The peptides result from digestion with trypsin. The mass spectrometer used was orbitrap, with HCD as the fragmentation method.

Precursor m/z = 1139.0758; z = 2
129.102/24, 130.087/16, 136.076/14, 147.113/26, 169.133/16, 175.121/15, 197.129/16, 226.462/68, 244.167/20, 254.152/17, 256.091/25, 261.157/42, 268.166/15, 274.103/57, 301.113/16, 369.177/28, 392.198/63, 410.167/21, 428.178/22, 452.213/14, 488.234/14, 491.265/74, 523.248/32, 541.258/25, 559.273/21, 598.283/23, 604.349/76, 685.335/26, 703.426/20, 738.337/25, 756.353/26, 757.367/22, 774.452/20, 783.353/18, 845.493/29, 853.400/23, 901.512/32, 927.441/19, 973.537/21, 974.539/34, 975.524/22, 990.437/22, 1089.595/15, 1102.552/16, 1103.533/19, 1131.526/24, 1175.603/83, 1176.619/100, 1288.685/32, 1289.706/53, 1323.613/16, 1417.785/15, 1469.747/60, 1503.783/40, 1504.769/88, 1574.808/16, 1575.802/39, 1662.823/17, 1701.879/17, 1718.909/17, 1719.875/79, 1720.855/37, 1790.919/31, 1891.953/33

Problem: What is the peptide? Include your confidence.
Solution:
- DGTITAGSASQISDGAAAVIVMNK (confidence 99%)

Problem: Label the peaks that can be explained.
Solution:
* 1175.603 = y12
* 604.349 = y5
* 491.265 = y4
* 392.198 = y3
* 274.103 = b3
* 261.157 = y2
* 1503.783 = y15
* 1288.685 = y13
* 845.493 = y8
* 369.177 = b4-H2O
* 756.353 = b9-H2O
* 147.113 = y1
* 541.258 = b6-H2O
* 256.091 = b3-H2O
* 129.102 = y1-H2O
* 598.283 = b7-H2O
* 559.273 = b6
* 973.537 = y10
* 703.426 = y6
* 774.452 = y7
* 130.087 = y1-NH3
* 1102.552 = b12
* 1574.808 = y16
* 488.234 = b5

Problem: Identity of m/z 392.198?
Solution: The ion at m/z 392.198 is y3, corresponding to the last 3 residues (MNK), charge 1+.

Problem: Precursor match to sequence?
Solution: The m/z should be 1139.0732 in theory, so the error is +2.3 ppm.

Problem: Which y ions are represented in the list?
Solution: y1, y2, y3, y4, y5, y6, y7, y8, y10, y12, y13, y15 and y16.

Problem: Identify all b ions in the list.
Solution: b3, b5, b6 and b12.